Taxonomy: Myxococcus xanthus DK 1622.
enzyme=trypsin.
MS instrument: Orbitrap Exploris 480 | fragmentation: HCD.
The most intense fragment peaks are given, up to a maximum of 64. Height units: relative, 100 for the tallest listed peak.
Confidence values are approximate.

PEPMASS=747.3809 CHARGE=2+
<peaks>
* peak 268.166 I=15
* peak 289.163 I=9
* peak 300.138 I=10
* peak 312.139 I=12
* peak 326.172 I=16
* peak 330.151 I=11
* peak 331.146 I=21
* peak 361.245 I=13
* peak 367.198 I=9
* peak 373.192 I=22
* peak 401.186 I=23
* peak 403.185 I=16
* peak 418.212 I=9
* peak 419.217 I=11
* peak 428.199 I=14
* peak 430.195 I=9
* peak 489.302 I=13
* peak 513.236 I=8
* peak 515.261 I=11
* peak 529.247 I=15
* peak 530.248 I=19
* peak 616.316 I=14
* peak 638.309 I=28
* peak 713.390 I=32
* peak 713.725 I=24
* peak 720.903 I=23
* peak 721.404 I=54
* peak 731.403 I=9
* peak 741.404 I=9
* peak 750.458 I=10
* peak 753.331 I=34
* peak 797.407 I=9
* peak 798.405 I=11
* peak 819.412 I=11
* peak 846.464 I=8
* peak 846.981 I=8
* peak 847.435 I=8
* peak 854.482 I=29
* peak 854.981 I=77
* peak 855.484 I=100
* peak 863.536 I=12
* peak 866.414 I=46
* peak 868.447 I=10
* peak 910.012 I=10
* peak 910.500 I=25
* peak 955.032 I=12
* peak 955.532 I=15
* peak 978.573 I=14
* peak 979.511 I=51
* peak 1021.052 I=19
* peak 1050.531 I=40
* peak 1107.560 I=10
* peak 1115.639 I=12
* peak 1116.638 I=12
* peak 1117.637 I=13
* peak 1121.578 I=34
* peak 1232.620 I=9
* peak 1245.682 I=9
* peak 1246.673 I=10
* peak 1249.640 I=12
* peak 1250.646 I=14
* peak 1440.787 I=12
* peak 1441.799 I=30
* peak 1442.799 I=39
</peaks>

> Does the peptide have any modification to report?
No, none.

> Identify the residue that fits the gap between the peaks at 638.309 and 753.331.
The spacing comes out at 115.022. That corresponds to aspartate (D), residue mass 115.027.

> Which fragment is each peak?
[(289.163, "y3 +GGR"), (638.309, "y5 +YW"), (753.331, "y6 +D"), (866.414, "y7 +L"), (979.511, "y8 +L"), (1050.531, "y9 +A"), (1121.578, "y10 +A"), (1249.640, "y11 +Q"), (373.192, "b3 +LMQ"), (515.261, "b5 +AA"), (1232.620, "y11-NH3"), (616.316, "y11-H2O(2+)"), (331.146, "int. MQA"), (1250.646, "y11 13C")]

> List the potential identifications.
LMQAALLDYWGGR
Probability correct: 0.99

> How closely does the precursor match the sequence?
The error is -1.6 ppm, given a calculated m/z of 747.3821.

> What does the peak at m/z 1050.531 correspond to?
The identity of the m/z 1050.531 peak is y9: the last 9 residues (ALLDYWGGR), charge 1+.